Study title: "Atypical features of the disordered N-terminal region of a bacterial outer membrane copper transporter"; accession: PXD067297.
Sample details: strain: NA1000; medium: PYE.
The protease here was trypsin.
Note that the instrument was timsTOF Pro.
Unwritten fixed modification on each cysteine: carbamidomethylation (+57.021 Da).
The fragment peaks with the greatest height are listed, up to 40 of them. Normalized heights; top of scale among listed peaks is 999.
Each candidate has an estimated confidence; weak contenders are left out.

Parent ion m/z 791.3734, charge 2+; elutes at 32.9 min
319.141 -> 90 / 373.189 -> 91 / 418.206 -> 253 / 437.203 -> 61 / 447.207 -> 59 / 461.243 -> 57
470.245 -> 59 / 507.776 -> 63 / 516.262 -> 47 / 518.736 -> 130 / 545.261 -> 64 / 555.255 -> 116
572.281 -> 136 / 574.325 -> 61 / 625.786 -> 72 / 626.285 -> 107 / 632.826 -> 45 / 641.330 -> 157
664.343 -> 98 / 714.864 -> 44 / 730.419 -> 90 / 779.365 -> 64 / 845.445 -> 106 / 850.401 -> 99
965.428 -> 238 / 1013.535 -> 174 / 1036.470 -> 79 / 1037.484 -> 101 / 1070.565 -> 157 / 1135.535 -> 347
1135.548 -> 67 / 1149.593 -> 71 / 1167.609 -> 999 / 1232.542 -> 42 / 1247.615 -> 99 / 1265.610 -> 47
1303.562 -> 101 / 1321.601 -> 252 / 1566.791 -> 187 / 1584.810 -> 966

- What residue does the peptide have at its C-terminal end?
  Residue: glutamate (E).

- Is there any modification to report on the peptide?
  Negative.

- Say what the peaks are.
  y(4)+ 447.207
b(6)+ 664.343
b(7)+ +D 779.365
b(8)+ +A 850.401
b(9)+ +D 965.428
b(10)+ +A 1036.470
b(10)++ 518.736
b(11)+ +V 1135.535
b(12)++ +D 625.786
b(13)+ +A 1321.601
b(12)-H2O+ 1232.542
b(12)++ isotope 626.285

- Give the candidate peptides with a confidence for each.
  HLANEVDADAVDALE (very high, 99%)

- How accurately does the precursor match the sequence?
  The theoretical value, m/z 791.3732, yields a relative error of +0.3 ppm.

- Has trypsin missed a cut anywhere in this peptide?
  No site was missed.

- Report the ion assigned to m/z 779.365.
  mz=779.365; ion=b(7)+; description=the first 7 residues (HLANEVD), charge 1+

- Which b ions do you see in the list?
  b6, b7, b8, b9, b10, b11, b12 and b13.